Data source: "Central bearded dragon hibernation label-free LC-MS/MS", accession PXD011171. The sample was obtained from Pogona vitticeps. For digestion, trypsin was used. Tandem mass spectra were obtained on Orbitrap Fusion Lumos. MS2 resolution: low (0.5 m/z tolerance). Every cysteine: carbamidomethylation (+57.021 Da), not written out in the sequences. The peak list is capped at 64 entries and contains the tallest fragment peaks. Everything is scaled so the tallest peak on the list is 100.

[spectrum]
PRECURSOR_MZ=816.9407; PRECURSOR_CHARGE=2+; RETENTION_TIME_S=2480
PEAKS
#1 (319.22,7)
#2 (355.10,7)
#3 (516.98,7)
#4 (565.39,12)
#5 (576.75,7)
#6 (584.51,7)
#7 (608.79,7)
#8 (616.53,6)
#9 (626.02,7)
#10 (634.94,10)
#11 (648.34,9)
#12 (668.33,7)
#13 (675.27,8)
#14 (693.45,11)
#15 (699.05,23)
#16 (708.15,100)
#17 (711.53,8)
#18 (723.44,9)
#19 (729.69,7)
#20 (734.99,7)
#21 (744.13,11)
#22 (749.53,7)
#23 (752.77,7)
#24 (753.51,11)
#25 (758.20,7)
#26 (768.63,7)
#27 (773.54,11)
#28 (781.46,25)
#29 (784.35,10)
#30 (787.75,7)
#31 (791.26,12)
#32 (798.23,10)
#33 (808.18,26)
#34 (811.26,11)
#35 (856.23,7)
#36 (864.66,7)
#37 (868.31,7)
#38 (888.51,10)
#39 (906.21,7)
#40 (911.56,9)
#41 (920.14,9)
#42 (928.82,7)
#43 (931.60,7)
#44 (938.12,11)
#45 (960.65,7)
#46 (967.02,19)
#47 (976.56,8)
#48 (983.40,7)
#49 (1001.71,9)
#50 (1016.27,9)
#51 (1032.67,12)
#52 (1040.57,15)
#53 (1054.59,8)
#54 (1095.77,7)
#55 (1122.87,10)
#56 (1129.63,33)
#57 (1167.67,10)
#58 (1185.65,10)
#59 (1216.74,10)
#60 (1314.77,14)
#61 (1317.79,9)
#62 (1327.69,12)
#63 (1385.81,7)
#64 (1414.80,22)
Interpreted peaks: 319.22: y(3); 773.54: y(7); 888.51: y(8); 1001.71: y(9); 1129.63: y(11); 565.39: y(11)(2+); 1216.74: y(12); 608.79: y(12)(2+); 1317.79: y(13); 1414.80: y(14); 708.15: y(14)(2+); 1314.77: b(13); 1385.81: b(14); 693.45: b(14)(2+); 744.13: b(15)(2+); 1054.59: y(10)-18; 699.05: y(14)-18(2+); 808.18: precursor-18(2+)
Top hit: SMPTSGAIDRVAKATK
Probability: 99%
Alternatives: none in contention
Mods: none; Monoisotopic mass: 1631.8665 Da; Bonds covered: 10 of 15; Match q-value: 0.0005; Protein match: Phosphoglucomutase-1 isoform X2 (PGM1, A0A6J0URR4); Residues: 338-353; Species: Pogona vitticeps; Measured neutral mass: 1631.867 Da; Order taken from the database: S1-M2, G6-A7, R10-K13